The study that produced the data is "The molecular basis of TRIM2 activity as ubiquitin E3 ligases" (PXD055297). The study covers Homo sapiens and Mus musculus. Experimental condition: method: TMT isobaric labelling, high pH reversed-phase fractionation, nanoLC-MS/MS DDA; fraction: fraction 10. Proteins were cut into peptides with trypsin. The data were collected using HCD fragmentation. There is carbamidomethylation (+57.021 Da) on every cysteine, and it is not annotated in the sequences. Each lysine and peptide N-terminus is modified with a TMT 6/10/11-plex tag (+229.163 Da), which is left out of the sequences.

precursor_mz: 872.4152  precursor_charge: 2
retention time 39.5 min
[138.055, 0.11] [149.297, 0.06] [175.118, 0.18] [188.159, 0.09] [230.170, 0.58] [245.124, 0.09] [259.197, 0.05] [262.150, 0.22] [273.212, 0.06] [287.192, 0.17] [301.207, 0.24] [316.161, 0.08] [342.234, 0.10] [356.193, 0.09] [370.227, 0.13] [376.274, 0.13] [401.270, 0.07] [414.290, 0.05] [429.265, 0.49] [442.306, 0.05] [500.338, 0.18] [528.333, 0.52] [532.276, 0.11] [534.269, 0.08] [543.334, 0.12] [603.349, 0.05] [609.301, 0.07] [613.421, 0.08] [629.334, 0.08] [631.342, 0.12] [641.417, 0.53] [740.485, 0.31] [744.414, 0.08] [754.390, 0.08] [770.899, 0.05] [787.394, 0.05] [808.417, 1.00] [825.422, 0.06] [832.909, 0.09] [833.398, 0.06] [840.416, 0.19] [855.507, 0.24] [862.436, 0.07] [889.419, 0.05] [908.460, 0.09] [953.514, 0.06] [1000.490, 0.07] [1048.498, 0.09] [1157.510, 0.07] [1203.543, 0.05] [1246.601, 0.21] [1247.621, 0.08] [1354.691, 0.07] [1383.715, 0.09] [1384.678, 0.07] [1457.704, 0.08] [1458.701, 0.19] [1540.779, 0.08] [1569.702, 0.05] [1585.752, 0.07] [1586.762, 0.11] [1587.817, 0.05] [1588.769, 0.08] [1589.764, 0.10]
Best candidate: GM[+15.9949]PTGEAM[+15.9949]VAFESR
Match confidence: 90%
Formula: C70[13C]4H119N18[15N]O25S2; Precursor error: -0.7 ppm; Neutral mass: 1742.816 Da; Residues the ladder does not order: M2-A7, M8-V9, A10-E12
Interpreted peaks: y_1 (175.12), y_2 (262.15), y_5 (609.30), b_1 (287.19), b_7 (889.42), b_13 (1569.70), y_2-NH3 (245.12), y_8-CH4SO (862.44), y_10-CH4SO (1048.50), y_12-CH4SO (1246.60), b_2-CH4SO (370.23), b_6-CH4SO (754.39), b_7-CH4SO (825.42), a_1 (259.20), precursor-CH4SO^2 (840.42), whole tag (230.17)